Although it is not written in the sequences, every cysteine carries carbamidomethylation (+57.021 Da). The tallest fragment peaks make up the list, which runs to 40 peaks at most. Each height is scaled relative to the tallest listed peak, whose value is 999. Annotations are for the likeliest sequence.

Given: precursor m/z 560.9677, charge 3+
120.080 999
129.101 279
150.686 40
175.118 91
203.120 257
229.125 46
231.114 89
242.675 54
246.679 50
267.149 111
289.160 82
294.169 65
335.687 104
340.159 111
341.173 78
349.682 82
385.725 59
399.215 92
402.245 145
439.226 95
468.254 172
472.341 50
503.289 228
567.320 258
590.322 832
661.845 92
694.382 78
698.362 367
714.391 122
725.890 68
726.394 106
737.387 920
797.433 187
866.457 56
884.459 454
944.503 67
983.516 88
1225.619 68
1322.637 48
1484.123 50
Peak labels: {"175.118": "y1", "289.160": "y2", "402.245": "y3", "503.289": "y4", "590.322": "y5", "737.387": "y6", "884.459": "y7", "983.516": "y8", "1225.619": "y11", "661.845": "y12 2+", "725.890": "y13 2+", "231.114": "b2", "698.362": "b7", "349.682": "b7 2+", "797.433": "b8", "399.215": "b8 2+", "944.503": "b9", "866.457": "y7-H2O", "341.173": "b7-NH3 2+", "203.120": "a2", "340.159": "internal-PGGQ", "439.226": "internal-PGGQV", "120.080": "immonium F", "726.394": "y13 2+ iso1"}
Likeliest peptide: MVKPGGQVFFSTINR
Match probability: 99%
Mods: none | Precursor mass error: -0.3 ppm | Explained intensity: 78% | Bond coverage: 11 of 14 | Neutral mass: 1679.881 Da | Residues the ladder does not order: M1-V2, G5-Q7

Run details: Proteolysis: trypsin. Measured on Orbitrap Exploris 480 (HCD).